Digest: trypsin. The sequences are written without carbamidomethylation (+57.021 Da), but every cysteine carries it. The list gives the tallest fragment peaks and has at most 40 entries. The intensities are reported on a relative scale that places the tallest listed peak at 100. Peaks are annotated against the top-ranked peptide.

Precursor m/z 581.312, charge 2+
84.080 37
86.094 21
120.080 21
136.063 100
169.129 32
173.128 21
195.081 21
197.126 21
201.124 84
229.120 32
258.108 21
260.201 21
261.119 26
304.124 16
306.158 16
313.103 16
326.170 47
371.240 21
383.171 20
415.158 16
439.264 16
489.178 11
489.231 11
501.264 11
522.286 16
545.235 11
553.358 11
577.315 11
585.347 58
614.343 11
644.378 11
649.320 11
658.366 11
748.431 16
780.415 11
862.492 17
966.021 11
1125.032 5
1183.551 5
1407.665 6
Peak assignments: y2+ (260.20); y5+ (585.35); y6+ (748.43); y7+ (862.49); b2+ (229.12); y3-H2O+ (371.24); a2+ (201.12); int. PVE (326.17); int. PVEL (439.26); int. YPVE (489.23); Imm-K-NH3 (84.08); Imm-L/I (86.09)
Sequences that fit:
1) VEANYPVELK, probability 99%
Modified residues: none | Theoretical neutral mass: 1160.6077 Da | Neutral mass: 1160.609 Da